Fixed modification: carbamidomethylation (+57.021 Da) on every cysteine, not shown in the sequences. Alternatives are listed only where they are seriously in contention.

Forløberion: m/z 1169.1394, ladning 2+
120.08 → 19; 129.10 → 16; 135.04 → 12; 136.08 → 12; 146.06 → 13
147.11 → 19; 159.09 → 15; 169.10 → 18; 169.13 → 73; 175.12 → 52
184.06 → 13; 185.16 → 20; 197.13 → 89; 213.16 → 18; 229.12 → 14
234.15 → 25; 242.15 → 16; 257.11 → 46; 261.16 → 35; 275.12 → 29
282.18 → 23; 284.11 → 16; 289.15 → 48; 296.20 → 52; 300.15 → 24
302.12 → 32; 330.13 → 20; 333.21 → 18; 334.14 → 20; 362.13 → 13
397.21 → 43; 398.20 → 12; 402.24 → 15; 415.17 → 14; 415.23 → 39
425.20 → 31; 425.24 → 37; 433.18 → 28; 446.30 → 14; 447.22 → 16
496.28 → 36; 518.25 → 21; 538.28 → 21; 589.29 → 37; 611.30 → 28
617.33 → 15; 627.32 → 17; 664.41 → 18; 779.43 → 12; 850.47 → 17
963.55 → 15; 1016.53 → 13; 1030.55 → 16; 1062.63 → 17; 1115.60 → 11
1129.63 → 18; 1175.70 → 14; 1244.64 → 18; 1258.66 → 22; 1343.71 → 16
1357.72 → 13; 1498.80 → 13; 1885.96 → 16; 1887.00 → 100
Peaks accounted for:
234.15  y2
185.16  a2
147.11  y1
120.08  F immonium
213.16  b2
664.41  y6
333.21  y3
850.47  y8
1062.63  y10
129.10  y1-H2O
963.55  y9
446.30  y4
1175.70  y11
1498.80  y13
779.43  y7
136.08  Y immonium
Sequence: IVPVVEAMCYLVLADAFLVSK
Estimated confidence: 0.99
Mods: only the fixed ones
Molecular formula: C109H177N23O29S2
Calculated monoisotopic mass: 2336.2524 Da
Bonds covered: 12 of 20
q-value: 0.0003
From protein: Chorismate synthase (aroC, Q73NM0)
Taxon: Treponema denticola
Neutral mass: 2336.264 Da
Stretches of unproven order: I1-V2, P3-M8, C9-Y10, A16-F17

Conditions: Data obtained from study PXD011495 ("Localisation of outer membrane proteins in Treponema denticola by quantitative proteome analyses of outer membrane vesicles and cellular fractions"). Sampled organism(s): Treponema denticola ATCC 35405. Experimental condition: strain: ATCC 35405. The digestion used trypsin. The peptides were measured on Q Exactive.